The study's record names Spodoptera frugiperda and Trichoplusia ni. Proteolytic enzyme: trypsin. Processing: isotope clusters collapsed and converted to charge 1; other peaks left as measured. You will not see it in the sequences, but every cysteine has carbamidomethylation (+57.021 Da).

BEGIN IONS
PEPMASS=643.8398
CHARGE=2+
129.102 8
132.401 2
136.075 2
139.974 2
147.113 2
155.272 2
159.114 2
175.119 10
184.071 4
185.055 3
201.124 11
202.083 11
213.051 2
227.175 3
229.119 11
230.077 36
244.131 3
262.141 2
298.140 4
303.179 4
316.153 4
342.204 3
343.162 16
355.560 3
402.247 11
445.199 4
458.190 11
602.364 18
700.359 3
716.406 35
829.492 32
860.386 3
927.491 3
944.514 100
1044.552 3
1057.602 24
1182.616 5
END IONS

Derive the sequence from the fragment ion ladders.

Neutral precursor mass: 1285.665 Da, from m/z 643.8398 at charge 2+.

y ladder, starting at 19.018 for water plus a proton, read from the C-terminus:
y1 175.119: +156.101 = R
y2 303.179: +128.060 = Q
y3 402.247: +99.068 = V
y5 602.364: +200.117 = a gap, perhaps L/I + S, or T + V
y6 716.406: +114.042 = N
y7 829.492: +113.086 = L/I
y8 944.514: +115.022 = D
y9 1057.602: +113.088 = L/I
What remains between the final y ion and the whole peptide (MH+)? 229.07 = a gap, perhaps D + N

Starting from a proton (1.007), the b series reads from the N-terminus:
b2 230.077: +229.070 = a gap, perhaps D + N
b3 343.162: +113.085 = L/I
b4 458.190: +115.028 = D

These singly charged ions give only part of the sequence: {229.070}LDLN{200.117}VQR. Mass does not tell L from I, so L stands for either.

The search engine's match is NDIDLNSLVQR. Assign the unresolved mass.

- ND: calculated 229.070, observed 229.070
- SL: calculated 200.116, observed 200.117
Its calculated mass is 1285.663 Da, and the precursor gives 1285.665.

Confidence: very strong
Marked peaks: 175.12 y1 | 303.18 y2 | 402.25 y3 | 602.36 y5 | 716.41 y6 | 829.49 y7 | 944.51 y8 | 1057.60 y9 | 230.08 b2 | 343.16 b3 | 458.19 b4 | 927.49 y8-NH3 | 213.05 b2-NH3 | 202.08 a2 | 201.12 internal SL | 229.12 internal DI | 342.20 internal IDL